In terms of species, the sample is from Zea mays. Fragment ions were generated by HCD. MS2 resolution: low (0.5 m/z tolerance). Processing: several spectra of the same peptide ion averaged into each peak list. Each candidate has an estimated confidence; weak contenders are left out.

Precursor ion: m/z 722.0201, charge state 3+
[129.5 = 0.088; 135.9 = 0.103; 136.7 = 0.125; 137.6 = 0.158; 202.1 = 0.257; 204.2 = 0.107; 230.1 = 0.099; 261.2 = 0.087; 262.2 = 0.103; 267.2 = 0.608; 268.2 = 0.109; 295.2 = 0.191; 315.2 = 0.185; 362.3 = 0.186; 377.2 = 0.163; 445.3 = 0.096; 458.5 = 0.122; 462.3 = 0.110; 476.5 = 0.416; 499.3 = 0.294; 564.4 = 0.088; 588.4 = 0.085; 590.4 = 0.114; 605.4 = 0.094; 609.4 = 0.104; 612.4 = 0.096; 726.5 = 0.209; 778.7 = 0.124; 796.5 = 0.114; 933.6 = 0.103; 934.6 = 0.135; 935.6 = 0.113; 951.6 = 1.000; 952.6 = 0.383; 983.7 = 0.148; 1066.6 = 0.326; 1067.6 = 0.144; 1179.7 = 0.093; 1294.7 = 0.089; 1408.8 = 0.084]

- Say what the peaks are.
  362.3 y3+ +SQK, 499.3 y4+ +H, 612.4 y5+ +I, 726.5 y6+ +N, 951.6 y8+ +PQ, 476.5 y8++, 1066.6 y9+ +D, 1179.7 y10+ +I, 590.4 y10++, 1294.7 y11+ +D, 1408.8 y12+ +N, 778.7 y13++ +F, 295.2 b2+ +FF, 609.4 b5+ +SNL, 933.6 y8-H2O+, 934.6 y8-NH3+, 267.2 a2+, 952.6 y8+ isotope, 1067.6 y9+ isotope

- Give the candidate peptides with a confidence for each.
  FFSNLFNDIDPQNIHSQK (99%)

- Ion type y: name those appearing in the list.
  y3, y4, y5, y6, y8, y9, y10, y11, y12 and y13.

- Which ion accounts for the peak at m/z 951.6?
  m/z 951.6 is due to y8+, that is, the last 8 residues (PQNIHSQK), charge 1+.